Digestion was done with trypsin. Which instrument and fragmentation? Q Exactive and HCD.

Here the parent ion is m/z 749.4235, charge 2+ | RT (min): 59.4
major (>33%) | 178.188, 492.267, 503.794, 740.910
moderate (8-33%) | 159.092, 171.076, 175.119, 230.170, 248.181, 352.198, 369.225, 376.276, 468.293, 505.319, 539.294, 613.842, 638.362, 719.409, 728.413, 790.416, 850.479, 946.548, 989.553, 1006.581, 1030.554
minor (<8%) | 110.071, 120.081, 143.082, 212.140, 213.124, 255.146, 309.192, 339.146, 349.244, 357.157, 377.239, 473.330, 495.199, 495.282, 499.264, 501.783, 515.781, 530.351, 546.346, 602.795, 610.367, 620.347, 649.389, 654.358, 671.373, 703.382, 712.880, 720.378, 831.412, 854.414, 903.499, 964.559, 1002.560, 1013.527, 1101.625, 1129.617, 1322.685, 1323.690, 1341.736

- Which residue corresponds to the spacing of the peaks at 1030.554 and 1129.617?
  Difference 99.063, in line with valine (V) (residue mass 99.068).

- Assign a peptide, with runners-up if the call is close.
  [TMT6plex]-FDPVRGEVPPR (confidence 99%)

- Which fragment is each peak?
  175.12 is y1 | 369.23 is y3 | 468.29 is y4 | 654.36 is y6 | 1006.58 is y9 | 503.79 is y9^2 | 377.24 is b1 | 492.27 is b2 | 1030.55 is b7 | 515.78 is b7^2 | 1129.62 is b8 | 613.84 is b9^2 | 255.15 is y2-17 | 352.20 is y3-17 | 989.55 is y9-17 | 495.28 is y9-17^2 | 1013.53 is b7-17 | 349.24 is a1 | 1002.56 is a7 | 1101.63 is a8 | 740.91 is p-17^2 | 539.29 is PVRGE internal | 638.36 is PVRGEV internal | 120.08 is imm F | 230.17 is whole tag